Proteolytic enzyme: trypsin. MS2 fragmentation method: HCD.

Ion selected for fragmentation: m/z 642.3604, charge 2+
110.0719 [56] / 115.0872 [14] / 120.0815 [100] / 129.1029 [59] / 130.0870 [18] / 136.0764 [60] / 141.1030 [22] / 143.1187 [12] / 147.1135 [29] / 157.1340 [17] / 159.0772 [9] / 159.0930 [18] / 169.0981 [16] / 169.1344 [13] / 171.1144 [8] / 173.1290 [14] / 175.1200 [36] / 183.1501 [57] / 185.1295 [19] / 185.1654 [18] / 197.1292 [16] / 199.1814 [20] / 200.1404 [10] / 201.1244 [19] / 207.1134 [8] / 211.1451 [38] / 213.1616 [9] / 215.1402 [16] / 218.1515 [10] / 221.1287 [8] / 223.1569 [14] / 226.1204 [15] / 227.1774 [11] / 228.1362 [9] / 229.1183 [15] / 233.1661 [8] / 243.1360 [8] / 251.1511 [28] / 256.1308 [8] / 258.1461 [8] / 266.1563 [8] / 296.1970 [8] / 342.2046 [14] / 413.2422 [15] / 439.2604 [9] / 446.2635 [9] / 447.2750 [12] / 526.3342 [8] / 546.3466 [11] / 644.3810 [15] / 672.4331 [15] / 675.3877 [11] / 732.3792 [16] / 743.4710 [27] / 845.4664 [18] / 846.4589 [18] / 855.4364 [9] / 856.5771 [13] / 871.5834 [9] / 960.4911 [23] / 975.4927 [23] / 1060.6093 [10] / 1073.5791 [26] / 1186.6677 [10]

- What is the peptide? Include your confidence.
  PLLDLSGWNLR
Reliability: confident

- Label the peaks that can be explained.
  159.0930: Imm-W | 175.1200: y1 | 183.1501: a2 | 211.1451: b2 | 258.1461: int LSG | 342.2046: int LLD | 439.2604: b4 | 732.3792: y6 | 845.4664: y7 | 960.4911: y8 | 1073.5791: y9 | 1186.6677: y10

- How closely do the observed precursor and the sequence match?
  The computed m/z is 642.3590; the error is therefore +2.2 ppm.

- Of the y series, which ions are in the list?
  y1, y6, y7, y8, y9 and y10.

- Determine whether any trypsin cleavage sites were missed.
  Missed cleavages: none.

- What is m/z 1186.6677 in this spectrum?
  m/z 1186.6677 is identified as y10, representing the last 10 residues (LLDLSGWNLR), charge 1+.